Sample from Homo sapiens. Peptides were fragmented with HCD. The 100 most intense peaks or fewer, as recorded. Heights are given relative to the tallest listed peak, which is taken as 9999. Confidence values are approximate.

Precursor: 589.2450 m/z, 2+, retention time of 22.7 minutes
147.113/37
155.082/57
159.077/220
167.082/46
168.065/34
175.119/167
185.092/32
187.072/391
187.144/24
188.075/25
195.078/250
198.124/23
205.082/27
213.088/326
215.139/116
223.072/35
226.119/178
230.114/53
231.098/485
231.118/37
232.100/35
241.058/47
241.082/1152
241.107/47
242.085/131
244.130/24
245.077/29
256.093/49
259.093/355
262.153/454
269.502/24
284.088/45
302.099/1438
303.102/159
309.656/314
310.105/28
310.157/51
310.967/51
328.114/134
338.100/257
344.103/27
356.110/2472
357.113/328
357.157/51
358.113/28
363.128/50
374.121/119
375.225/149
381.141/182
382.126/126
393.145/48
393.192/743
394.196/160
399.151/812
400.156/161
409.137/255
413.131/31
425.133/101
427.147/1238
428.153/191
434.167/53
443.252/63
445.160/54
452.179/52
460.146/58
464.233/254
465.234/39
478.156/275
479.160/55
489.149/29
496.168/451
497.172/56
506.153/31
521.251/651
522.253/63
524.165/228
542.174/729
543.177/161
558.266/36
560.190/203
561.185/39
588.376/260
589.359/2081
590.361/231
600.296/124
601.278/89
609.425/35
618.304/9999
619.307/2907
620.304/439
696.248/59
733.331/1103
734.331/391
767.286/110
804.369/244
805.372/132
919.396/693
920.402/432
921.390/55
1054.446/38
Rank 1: EEDADPGAMSR
Estimated probability: 0.99
Next best: -
Chemical formula: C45H72N14O21S
Matched intensity: 82%
Cleavages seen: 9 of 10
From protein: Proteasome subunit alpha type-5 (PSMA5, P28066)
Residues: 125-135
Order not fixed by the main ion series: none
Identified fragments: [(155.082, "int PG"), (159.077, "int DA-28"), (175.119, "y1"), (185.092, "int DP-28"), (187.072, "int DA"), (188.075, "int DA isotope"), (213.088, "int DP"), (226.119, "int PGA"), (231.098, "a2"), (232.100, "a2 isotope"), (241.082, "b2-18"), (242.085, "b2-18 isotope"), (245.077, "int ED"), (259.093, "b2"), (262.153, "y2"), (302.099, "int DAD"), (303.102, "int DAD isotope"), (309.656, "y6^2+"), (310.157, "y6^2+ isotope"), (356.110, "b3-18"), (357.113, "b3-18 isotope"), (357.157, "int PGAM"), (374.121, "b3"), (393.192, "y3"), (394.196, "y3 isotope"), (399.151, "int DADP"), (400.156, "int DADP isotope"), (427.147, "b4-18"), (428.153, "b4-18 isotope"), (445.160, "b4"), (464.233, "y4"), (465.234, "y4 isotope"), (521.251, "y5"), (522.253, "y5 isotope"), (542.174, "b5-18"), (543.177, "b5-18 isotope"), (560.190, "b5"), (600.296, "y6-18"), (601.278, "y6-17"), (618.304, "y6"), (619.307, "y6 isotope"), (696.248, "b7-18"), (733.331, "y7"), (734.331, "y7 isotope"), (767.286, "b8-18"), (804.369, "y8"), (805.372, "y8 isotope"), (919.396, "y9"), (920.402, "y9 isotope")]